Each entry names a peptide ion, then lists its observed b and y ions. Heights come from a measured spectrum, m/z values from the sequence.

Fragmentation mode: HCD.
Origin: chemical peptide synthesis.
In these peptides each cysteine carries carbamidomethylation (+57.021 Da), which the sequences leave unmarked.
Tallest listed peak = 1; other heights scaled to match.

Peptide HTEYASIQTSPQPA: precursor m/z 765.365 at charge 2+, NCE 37
187.108;1.000 y(2)
239.114;0.144 b(2)
412.219;0.087 y(4)
531.220;0.086 b(4)
602.257;0.165 b(5)
689.289;0.138 b(6)
802.373;0.160 b(7)
930.432;0.138 b(8)

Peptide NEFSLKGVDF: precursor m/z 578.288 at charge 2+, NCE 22
166.086;0.225 y(1)
244.093;0.589 b(2)
281.113;0.328 y(2)
391.161;0.216 b(3)
437.203;0.027 y(4)
456.745;0.031 y(8)(2+)
478.193;0.046 b(4)
495.748;0.099 b(9)(2+)
521.266;0.023 y(9)(2+)
565.298;0.113 y(5)
591.277;0.013 b(5)
678.382;0.109 y(6)
719.372;0.021 b(6)
765.414;0.446 y(7)
776.394;0.017 b(7)
875.462;0.274 b(8)
912.483;1.000 y(8)
990.489;0.224 b(9)
1041.525;0.018 y(9)

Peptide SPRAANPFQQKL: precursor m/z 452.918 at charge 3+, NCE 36
132.102;0.030 y(1)
171.100;0.009 b(3)(2+)
185.092;0.014 b(2)
206.619;0.011 b(4)(2+)
242.137;0.013 b(5)(2+)
260.197;0.136 y(2)
299.159;0.035 b(6)(2+)
341.193;0.052 b(3)
347.685;0.051 b(7)(2+)
380.721;0.060 y(6)(2+)
388.255;0.033 y(3)
412.230;0.051 b(4)
421.219;0.006 b(8)(2+)
483.267;0.215 b(5)
516.314;0.047 y(4)
597.310;1.000 b(6)
663.382;0.076 y(5)
694.363;0.007 b(7)
760.435;0.053 y(6)
841.432;0.015 b(8)
969.490;0.009 b(9)

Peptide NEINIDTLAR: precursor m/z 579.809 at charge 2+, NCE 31
175.119;0.141 y(1)
244.093;0.708 b(2)
246.156;0.040 y(2)
357.177;0.213 b(3)
359.240;0.041 y(3)
460.288;0.239 y(4)
471.220;0.040 b(4)
575.315;0.434 y(5)
584.304;0.032 b(5)
688.399;0.259 y(6)
802.442;1.000 y(7)
915.526;0.685 y(8)

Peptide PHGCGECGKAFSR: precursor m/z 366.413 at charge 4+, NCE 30
118.063;0.023 b(2)(2+)
146.574;0.020 b(3)(2+)
175.119;0.340 y(1)
235.119;0.774 b(2)
262.151;0.273 y(2)
292.140;0.186 b(3)
304.679;0.027 y(5)(2+)
333.190;0.143 y(6)(2+)
409.219;0.457 y(3)
413.205;0.750 y(7)(2+)
452.171;0.084 b(4)
480.257;1.000 y(4)
506.237;0.120 y(9)(2+)
509.193;0.294 b(5)
608.352;0.171 y(5)
638.235;0.032 b(6)
665.373;0.268 y(6)
825.404;0.029 y(7)

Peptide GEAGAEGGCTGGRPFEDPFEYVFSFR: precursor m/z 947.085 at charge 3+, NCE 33
175.119;0.146 y(1)
187.071;0.635 b(2)
258.108;0.375 b(3)
315.130;0.176 b(4)
322.187;0.030 y(2)
386.167;0.131 b(5)
409.219;0.071 y(3)
515.210;0.049 b(6)
556.288;0.188 y(4)
572.231;0.015 b(7)
596.295;0.062 y(9)(2+)
629.253;0.022 b(8)
655.356;0.127 y(5)
818.420;0.285 y(6)
840.391;0.024 y(13)(2+)
946.952;0.102 y(15)(2+)
975.463;0.212 y(16)(2+)
1025.987;0.176 y(17)(2+)
1094.531;0.066 y(8)
1106.002;0.135 y(18)(2+)
1160.475;0.029 b(13)
1163.023;1.000 y(20)(2+)
1191.583;0.953 y(9)
1227.545;0.500 y(21)(2+)
1263.063;0.120 y(22)(2+)
1291.574;0.247 y(23)(2+)
1306.610;0.073 y(10)
1327.092;0.098 y(24)(2+)
1435.653;0.029 y(11)
1648.666;0.016 b(17)
1679.774;0.081 y(13)

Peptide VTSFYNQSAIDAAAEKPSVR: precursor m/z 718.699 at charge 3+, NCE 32
175.119;0.159 y(1)
201.123;0.543 b(2)
274.187;0.031 y(2)
288.155;0.076 b(3)
293.687;0.047 y(5)(2+)
358.208;0.021 y(6)(2+)
361.219;0.057 y(3)
393.727;0.055 y(7)(2+)
429.246;0.071 y(8)(2+)
435.224;0.046 b(4)
458.272;1.000 y(4)
464.764;0.135 y(9)(2+)
522.278;0.169 y(10)(2+)
578.820;0.172 y(11)(2+)
586.367;0.460 y(5)
598.287;0.034 b(5)
614.338;0.316 y(12)(2+)
657.854;0.598 y(13)(2+)
712.330;0.028 b(6)
715.410;0.273 y(6)
721.884;0.257 y(14)(2+)
778.905;0.563 y(15)(2+)
786.447;0.448 y(7)
840.389;0.021 b(7)
857.484;0.404 y(8)
860.437;0.468 y(16)(2+)
928.521;0.402 y(9)
933.971;0.116 y(17)(2+)
977.487;0.201 y(18)(2+)
998.458;0.024 b(9)
1028.011;0.050 y(19)(2+)
1043.548;0.672 y(10)
1156.632;0.336 y(11)
1227.669;0.215 y(12)
1314.701;0.315 y(13)
1442.760;0.050 y(14)
1556.803;0.030 y(15)

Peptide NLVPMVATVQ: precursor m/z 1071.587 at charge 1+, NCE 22
327.203;0.081 b(3)
654.364;0.147 b(6)
725.401;0.130 b(7)
745.391;1.000 y(7)
826.449;0.202 b(8)
844.460;0.070 y(8)
925.518;0.419 b(9)

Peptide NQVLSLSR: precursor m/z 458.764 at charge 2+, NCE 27
175.119;0.038 y(1)
243.109;0.591 b(2)
262.151;0.062 y(2)
288.179;0.014 y(5)(2+)
337.713;0.005 y(6)(2+)
342.177;0.245 b(3)
375.235;0.092 y(3)
401.743;0.008 y(7)(2+)
455.261;0.014 b(4)
462.267;0.447 y(4)
542.293;0.002 b(5)
575.351;1.000 y(5)
674.420;0.965 y(6)
802.478;0.013 y(7)